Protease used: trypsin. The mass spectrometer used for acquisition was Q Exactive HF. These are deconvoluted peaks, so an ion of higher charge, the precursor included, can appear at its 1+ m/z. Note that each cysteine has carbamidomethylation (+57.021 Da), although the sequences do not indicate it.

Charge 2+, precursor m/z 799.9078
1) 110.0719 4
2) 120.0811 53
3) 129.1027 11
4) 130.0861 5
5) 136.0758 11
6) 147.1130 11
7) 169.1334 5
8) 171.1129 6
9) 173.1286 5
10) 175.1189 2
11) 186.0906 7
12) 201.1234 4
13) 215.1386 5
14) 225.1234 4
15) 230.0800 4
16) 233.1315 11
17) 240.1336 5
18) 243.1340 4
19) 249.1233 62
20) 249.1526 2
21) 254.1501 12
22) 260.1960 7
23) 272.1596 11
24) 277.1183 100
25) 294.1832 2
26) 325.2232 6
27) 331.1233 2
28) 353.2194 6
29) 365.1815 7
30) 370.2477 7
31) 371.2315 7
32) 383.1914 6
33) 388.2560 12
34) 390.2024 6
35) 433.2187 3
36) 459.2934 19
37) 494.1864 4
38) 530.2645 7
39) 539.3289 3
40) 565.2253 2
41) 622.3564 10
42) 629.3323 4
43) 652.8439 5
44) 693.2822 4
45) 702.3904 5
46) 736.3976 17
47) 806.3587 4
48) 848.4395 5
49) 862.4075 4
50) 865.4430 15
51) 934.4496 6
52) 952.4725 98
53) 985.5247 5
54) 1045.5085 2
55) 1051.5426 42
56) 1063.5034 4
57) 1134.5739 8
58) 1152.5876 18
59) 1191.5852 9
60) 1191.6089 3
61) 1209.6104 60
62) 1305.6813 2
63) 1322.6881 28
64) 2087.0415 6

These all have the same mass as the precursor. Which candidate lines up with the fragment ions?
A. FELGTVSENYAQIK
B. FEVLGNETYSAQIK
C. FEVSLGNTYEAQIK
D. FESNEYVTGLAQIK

A; FELGTVSENYAQIK. Matched fragment ions of the b and y series: 14 for A, 6 for B, 6 for C and 6 for D.

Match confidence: almost certain
Peak labels: imm(F) at 120.0811, y1-H2O at 129.1027, y1-NH3 at 130.0861, imm(Y) at 136.0758, y1 at 147.1130, internal LG at 171.1129, internal TV-CO at 173.1286, internal TV at 201.1234, internal EL-CO at 215.1386, internal EL-H2O at 225.1234, internal EL at 243.1340, a2 at 249.1233, internal LGT-H2O at 254.1501, y2 at 260.1960, internal LGT at 272.1596, b2 at 277.1183, internal SEN at 331.1233, y3-H2O at 370.2477, y3-NH3 at 371.2315, y3 at 388.2560, b3 at 390.2024, y4 at 459.2934, internal SENY at 494.1864, b5-H2O at 530.2645, y5 at 622.3564, b6-H2O at 629.3323, y12-H2O²⁺ at 652.8439, y6 at 736.3976, y7 at 865.4430, y8 at 952.4725, y9 at 1051.5426, y10-H2O at 1134.5739, y10 at 1152.5876, y11-H2O at 1191.6089, y11 at 1209.6104, y12-NH3 at 1305.6813, y12 at 1322.6881